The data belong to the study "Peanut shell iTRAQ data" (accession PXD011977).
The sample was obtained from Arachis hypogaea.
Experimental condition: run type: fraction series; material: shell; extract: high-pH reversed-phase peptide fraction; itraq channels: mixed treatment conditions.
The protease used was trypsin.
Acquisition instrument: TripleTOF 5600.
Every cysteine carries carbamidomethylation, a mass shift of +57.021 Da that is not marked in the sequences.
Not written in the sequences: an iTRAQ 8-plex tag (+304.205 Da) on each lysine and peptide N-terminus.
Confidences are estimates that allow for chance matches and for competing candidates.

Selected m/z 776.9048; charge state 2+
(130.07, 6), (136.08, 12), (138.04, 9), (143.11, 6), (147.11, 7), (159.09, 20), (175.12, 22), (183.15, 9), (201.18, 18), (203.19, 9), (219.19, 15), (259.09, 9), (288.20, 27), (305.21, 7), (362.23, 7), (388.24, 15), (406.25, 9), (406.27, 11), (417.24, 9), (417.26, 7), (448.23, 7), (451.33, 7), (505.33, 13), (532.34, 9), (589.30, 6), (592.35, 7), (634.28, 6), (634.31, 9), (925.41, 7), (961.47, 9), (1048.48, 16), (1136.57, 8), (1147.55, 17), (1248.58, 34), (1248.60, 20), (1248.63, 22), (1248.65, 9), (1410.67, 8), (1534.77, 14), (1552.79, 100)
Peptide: TVSWWGDEIR (99%)
Molecular formula: C64[13C]7H105N18[15N]O20
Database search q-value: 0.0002
Measured neutral mass: 1551.795 Da
Residues the ladder does not order: G6-D7
Peak assignments: 159.09 is immonium W, 175.12 is y(1), 288.20 is y(2), 305.21 is intact tag, 406.27 is b(1), 417.24 is y(3), 505.33 is b(2), 589.30 is y(5), 592.35 is b(3), 1048.48 is y(8), 1136.57 is b(7), 1147.55 is y(9)